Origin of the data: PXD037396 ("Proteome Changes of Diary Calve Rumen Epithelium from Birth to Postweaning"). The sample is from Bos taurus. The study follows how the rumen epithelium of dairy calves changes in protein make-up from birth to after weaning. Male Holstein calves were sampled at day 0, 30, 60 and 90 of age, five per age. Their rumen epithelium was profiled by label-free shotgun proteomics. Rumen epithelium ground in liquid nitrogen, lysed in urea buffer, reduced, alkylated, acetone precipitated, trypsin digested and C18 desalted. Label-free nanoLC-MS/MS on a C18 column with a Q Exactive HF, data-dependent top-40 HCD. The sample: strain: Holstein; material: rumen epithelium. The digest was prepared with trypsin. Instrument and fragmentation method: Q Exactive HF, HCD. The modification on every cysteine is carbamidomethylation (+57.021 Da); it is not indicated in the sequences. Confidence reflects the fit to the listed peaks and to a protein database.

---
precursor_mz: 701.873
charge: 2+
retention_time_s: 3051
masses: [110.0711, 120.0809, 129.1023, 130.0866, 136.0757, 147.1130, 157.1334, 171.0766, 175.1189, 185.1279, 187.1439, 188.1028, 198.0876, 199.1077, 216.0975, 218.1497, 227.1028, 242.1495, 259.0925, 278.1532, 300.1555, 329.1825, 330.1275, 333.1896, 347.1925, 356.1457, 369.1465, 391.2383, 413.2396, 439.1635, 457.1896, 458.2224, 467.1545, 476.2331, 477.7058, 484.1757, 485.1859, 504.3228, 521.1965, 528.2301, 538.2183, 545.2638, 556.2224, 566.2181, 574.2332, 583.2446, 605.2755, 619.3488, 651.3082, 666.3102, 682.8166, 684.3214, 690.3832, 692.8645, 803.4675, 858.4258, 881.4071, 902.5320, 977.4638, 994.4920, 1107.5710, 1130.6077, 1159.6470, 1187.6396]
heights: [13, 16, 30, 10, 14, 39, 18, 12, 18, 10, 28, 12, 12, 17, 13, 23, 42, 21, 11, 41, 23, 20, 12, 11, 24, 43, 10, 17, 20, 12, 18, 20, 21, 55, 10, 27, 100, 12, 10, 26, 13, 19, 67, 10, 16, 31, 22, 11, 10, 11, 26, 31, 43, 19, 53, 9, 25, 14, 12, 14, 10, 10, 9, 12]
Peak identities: 129.1023 -> y(1)-H2O; 130.0866 -> y(1)-NH3; 147.1130 -> y(1); 188.1028 -> a(2); 198.0876 -> b(2)-H2O; 216.0975 -> b(2); 278.1532 -> y(2); 300.1555 -> IAD internal; 369.1465 -> b(4)-H2O; 391.2383 -> y(3); 413.2396 -> IADI internal; 484.1757 -> b(5)-NH3; 504.3228 -> y(4); 583.2446 -> b(6)-NH3; 619.3488 -> y(5); 690.3832 -> y(6); 692.8645 -> p-H2O^2; 803.4675 -> y(7); 881.4071 -> b(9)-H2O; 902.5320 -> y(8); 994.4920 -> b(10)-H2O; 1107.5710 -> b(11)-H2O; 1130.6077 -> y(10); 1187.6396 -> y(11)
Match: QSGNNVIADIIMK, probability 0.99
Theoretical neutral mass: 1401.7286 Da
Intensity explained: 37%
Protein's organism: Bos taurus